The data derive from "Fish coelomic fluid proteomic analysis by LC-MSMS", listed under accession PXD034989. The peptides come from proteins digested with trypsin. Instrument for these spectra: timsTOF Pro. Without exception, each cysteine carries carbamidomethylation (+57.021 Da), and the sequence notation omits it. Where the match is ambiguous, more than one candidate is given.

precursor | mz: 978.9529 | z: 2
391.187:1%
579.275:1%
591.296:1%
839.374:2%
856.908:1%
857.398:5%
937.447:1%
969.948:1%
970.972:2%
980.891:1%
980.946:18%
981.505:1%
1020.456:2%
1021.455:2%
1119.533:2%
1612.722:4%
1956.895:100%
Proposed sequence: SGTVFSCVVYHESIDEK (confidence 90%)
Modifications: only the fixed ones | Matched intensity: 82% | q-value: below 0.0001 | Neutral mass: 1955.891 Da
Ions assigned:
* 1956.895 = p+
* 857.398 = y7+
* 1612.722 = y13+
* 1119.533 = y9+
* 839.374 = y7-H2O+
* 1020.456 = y8+
* 391.187 = y3+
* 937.447 = b9+
* 969.948 = p-H2O++
* 579.275 = b6+
* 591.296 = y5+